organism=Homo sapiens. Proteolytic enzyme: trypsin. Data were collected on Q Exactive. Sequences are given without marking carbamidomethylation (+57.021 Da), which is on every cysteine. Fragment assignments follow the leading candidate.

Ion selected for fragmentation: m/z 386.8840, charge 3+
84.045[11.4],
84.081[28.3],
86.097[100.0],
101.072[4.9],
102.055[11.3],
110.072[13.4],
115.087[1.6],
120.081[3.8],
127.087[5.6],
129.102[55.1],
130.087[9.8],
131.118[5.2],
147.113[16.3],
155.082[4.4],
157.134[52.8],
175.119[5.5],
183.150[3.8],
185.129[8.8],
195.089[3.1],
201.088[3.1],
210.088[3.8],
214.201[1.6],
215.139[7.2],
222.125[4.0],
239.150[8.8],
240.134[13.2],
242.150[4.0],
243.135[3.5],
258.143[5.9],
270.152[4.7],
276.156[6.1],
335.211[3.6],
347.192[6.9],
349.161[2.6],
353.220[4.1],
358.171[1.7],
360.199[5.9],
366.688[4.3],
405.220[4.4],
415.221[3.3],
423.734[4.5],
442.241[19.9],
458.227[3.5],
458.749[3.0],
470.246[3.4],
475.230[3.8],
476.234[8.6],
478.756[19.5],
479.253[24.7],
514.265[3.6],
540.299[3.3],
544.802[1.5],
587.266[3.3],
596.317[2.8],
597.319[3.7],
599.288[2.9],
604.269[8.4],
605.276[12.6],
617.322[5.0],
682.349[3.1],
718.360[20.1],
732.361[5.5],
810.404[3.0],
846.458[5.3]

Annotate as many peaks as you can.
Imm-E-H2O 84.05
Imm-K-NH3 84.08
Imm-L/I 86.10
Imm-Q 101.07
Imm-E 102.06
y1-H2O 129.10
y1-NH3 130.09
y1 147.11
y2-H2O 258.14
y2 276.16
y3 347.19
y7-NH3++ 415.22
y7++ 423.73
y4-H2O 458.23
y4 476.23
y6 718.36
y7 846.46

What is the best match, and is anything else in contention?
{"AQLKEIEAEK": "highly likely, 85%", "AQLKIEEAEK": "less likely, 10%"}
Two adjacent residues could be the other way round.